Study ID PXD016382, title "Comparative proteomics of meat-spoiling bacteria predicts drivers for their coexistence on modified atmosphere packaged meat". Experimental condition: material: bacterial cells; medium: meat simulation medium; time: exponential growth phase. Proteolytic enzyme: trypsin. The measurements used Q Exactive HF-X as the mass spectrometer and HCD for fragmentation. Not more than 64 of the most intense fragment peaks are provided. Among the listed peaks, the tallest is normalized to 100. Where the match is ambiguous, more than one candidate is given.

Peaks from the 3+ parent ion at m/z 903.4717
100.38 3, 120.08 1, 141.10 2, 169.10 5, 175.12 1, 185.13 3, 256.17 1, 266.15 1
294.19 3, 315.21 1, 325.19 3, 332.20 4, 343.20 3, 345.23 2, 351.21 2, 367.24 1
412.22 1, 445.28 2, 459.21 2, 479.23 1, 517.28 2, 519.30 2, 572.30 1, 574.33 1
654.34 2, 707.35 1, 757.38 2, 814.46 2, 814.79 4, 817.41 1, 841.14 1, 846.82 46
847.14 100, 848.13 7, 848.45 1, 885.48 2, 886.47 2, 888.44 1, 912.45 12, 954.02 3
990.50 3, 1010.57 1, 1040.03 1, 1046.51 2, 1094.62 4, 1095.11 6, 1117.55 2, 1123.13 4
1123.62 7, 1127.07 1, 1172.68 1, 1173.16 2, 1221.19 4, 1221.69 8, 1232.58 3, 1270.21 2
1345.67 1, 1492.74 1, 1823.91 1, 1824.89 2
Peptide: IAASLSSVGVPSFFIDAGTAYHGDLGR (0.99)
Modifications: none | Chemical formula: C122H186N32O38 | Share of listed intensity explained: 17% | Cleavages seen: 18 of 26 | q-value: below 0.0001 | Measured neutral mass: 2707.393 Da | Order not fixed by the main ion series: I1-A2, G9-V10, P11-F13, G18-T19, G23-D24, L25-G26
Fragment ions: 120.08 -> immonium F | 175.12 -> y1+ | 185.13 -> b2+ | 256.17 -> b3+ | 315.21 -> a4+ | 325.19 -> b4-H2O+ | 343.20 -> b4+ | 345.23 -> y3+ | 517.28 -> y5+ | 654.34 -> y6+ | 817.41 -> y7+ | 888.44 -> y8+ | 912.45 -> y17++ | 990.50 -> y19++ | 1040.03 -> y20++ | 1046.51 -> y10+ | 1117.55 -> y11+ | 1127.07 -> y22++ | 1232.58 -> y12+ | 1345.67 -> y13+ | 1492.74 -> y14+ | 1823.91 -> y17+